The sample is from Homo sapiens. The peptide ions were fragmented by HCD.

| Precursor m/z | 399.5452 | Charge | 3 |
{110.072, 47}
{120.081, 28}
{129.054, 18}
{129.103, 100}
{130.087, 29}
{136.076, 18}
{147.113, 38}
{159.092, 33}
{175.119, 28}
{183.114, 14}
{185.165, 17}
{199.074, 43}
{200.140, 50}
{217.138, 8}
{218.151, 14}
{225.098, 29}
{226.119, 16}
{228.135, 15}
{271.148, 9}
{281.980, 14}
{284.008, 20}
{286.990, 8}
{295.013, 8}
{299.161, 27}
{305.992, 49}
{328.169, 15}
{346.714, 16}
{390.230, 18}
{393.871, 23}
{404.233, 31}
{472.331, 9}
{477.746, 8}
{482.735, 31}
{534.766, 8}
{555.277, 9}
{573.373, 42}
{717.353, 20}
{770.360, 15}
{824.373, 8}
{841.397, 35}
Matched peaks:
* 129.103 = y1-H2O
* 200.140 = y2-H2O
* 110.072 = imm. H
* 147.113 = y1
* 841.397 = y7
* 159.092 = imm. W
* 404.233 = y3
* 130.087 = y1-NH3
* 393.871 = prec-NH3^3
* 226.119 = b2-NH3
* 770.360 = y6
* 328.169 = y5^2
* 218.151 = y2
* 271.148 = y4^2
* 534.766 = y9^2
* 477.746 = y8^2
* 824.373 = y7-NH3
First choice: KNLADNHWAK - 99%
Modified residues: none; Elemental formula: C53H81N17O15; Theoretical neutral mass: 1195.6098 Da; Precursor mass error: +3.3 ppm; Explained intensity: 50%; Bonds covered: 9 of 9; From protein: S-adenosylmethionine sensor upstream of mTORC1 (SAMTOR, Q1RMZ1); Protein positions: 79-88; Protein's organism: Homo sapiens